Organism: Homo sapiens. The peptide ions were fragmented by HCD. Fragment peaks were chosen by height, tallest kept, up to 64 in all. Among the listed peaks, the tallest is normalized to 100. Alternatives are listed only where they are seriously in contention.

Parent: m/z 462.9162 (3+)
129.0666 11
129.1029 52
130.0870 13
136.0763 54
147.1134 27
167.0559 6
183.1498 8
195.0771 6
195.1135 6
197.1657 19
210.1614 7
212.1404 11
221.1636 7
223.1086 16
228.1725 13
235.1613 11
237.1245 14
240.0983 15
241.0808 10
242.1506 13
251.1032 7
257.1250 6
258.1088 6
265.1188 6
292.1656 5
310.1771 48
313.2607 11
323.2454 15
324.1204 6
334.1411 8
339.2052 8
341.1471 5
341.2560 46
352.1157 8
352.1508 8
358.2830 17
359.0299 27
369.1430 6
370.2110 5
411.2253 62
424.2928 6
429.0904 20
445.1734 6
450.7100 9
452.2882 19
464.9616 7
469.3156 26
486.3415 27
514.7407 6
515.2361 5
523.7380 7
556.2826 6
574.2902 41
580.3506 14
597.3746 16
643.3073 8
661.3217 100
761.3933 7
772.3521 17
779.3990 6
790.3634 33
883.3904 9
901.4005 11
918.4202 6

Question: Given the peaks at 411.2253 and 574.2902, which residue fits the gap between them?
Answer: Delta = 163.0649; match: tyrosine (Y) (residue mass 163.0633).

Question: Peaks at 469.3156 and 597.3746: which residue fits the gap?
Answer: A difference of 128.0590 is observed; it matches glutamine (Q), residue mass 128.0586.

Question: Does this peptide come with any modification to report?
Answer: No modification to report.

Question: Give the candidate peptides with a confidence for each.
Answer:
1. KVIQQESYTYK - near certain, 99%

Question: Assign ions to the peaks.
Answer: 129.1029 [y(1)-18] | 130.0870 [y(1)-17] | 136.0763 [immonium Y] | 147.1134 [y(1)] | 210.1614 [b(2)-18] | 223.1086 [int(SY-28)] | 228.1725 [b(2)] | 235.1613 [b(4)(2+)] | 237.1245 [int(YT-28)] | 240.0983 [int(QE-18)] | 242.1506 [int(IQ)] | 251.1032 [int(SY)] | 257.1250 [int(QQ)] | 258.1088 [int(QE)] | 265.1188 [int(YT)] | 292.1656 [y(2)-18] | 310.1771 [y(2)] | 313.2607 [a(3)] | 323.2454 [b(3)-18] | 334.1411 [int(SYT-18)] | 341.2560 [b(3)] | 352.1508 [int(SYT)] | 370.2110 [int(IQQ)] | 411.2253 [y(3)] | 450.7100 [y(7)-18(2+)] | 452.2882 [b(4)-17] | 469.3156 [b(4)] | 514.7407 [y(8)-18(2+)] | 515.2361 [y(8)-17(2+)] | 556.2826 [y(4)-18] | 574.2902 [y(4)] | 580.3506 [b(5)-17] | 597.3746 [b(5)] | 643.3073 [y(5)-18] | 661.3217 [y(5)] | 772.3521 [y(6)-18] | 790.3634 [y(6)] | 901.4005 [y(7)-17] | 918.4202 [y(7)]

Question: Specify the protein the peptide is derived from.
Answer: Eukaryotic translation initiation factor 3 subunit E (EIF3E, P60228), residues 279 to 289.

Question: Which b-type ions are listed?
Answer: b2, b3, b4 and b5.

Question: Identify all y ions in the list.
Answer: y1, y2, y3, y4, y5, y6 and y7.

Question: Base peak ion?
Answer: The ion observed at m/z 661.3217 is y(5). It represents the last 5 residues (SYTYK), charge 1+.